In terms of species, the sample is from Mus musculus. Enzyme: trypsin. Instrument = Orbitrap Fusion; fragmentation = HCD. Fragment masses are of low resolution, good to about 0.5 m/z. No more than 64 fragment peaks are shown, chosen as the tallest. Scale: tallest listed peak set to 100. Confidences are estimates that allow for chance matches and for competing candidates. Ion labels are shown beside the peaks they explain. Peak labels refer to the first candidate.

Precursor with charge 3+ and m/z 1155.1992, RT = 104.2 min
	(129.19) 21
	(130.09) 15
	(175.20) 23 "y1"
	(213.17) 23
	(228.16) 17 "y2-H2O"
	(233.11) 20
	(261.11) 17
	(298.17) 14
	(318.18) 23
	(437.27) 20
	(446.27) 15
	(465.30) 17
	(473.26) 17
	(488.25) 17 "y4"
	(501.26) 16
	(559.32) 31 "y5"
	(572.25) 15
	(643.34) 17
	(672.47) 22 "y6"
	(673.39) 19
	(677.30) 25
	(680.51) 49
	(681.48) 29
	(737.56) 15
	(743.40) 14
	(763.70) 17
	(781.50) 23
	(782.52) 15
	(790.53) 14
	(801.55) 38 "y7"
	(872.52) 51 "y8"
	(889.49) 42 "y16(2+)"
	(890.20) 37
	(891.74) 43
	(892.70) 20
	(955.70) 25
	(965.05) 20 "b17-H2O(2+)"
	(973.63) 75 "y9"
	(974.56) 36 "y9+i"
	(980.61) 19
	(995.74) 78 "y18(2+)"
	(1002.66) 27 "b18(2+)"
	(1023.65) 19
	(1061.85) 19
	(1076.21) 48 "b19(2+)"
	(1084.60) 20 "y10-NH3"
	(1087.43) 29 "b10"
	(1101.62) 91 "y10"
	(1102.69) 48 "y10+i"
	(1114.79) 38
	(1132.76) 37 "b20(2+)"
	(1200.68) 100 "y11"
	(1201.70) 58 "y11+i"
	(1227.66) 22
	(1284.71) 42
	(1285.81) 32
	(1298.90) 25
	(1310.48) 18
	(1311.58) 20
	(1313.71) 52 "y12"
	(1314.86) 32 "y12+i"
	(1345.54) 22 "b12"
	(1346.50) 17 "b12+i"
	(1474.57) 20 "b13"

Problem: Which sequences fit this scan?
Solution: SQGPRDTDDDEEEPDPYGFIVQTAEIAEIAR
Probability correct: 99%

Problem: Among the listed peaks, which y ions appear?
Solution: y1, y4, y5, y6, y7, y8, y9, y10, y11, y12, y16 and y18.

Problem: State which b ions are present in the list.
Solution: b10, b12, b13, b18, b19 and b20.

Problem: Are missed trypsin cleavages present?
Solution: The peptide has 1, after R5.